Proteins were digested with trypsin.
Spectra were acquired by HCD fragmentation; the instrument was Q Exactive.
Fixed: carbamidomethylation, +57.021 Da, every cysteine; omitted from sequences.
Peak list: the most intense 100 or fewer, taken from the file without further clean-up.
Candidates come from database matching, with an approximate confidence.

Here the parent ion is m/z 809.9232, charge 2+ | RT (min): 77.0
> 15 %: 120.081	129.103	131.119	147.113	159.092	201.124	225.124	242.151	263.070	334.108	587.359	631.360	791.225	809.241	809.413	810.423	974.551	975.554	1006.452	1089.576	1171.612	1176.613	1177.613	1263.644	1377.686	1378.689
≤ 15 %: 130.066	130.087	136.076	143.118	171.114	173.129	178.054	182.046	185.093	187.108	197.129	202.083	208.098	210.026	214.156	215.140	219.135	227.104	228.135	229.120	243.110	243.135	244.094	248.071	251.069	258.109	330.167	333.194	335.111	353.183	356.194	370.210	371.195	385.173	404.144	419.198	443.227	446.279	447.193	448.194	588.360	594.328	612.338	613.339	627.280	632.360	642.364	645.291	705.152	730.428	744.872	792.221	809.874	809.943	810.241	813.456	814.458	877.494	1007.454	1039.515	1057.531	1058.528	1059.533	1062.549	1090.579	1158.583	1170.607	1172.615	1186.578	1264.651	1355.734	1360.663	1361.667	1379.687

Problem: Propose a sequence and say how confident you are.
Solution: LQNSSDPFVGQLWK, probability 90%

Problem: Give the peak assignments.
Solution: 974.551: y8, 242.151: b2, 1377.686: y12, 975.554: y8 13C, 1378.689: y12 13C, 631.360: y5, 1176.613: y10, 1089.576: y9, 1263.644: y11, 129.103: y1-18, 225.124: b2-17, 147.113: y1, 159.092: imm(W), 120.081: imm(F), 1177.613: y10 13C, 333.194: y2, 356.194: b3, 730.428: y6, 447.193: int. SDPF, 645.291: b6, 1264.651: y11 13C, 1090.579: y9 13C, 1360.663: y12-17, 202.083: int. NS, 446.279: y3, 632.360: y5 13C, 404.144: int. NSSD, 1379.687: y12 13C2, 243.110: int. QN, 627.280: b6-18, 130.087: y1-17, 642.364: int. PFVGQL, 214.156: a2, 443.227: b4, 448.194: int. SDPF 13C, 877.494: y7, 1361.667: y12-17 13C

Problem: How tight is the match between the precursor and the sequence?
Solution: Using the theoretical m/z of 809.9148, one obtains an error of +10.3 ppm.

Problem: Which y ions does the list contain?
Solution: y1, y2, y3, y5, y6, y7, y8, y9, y10, y11 and y12.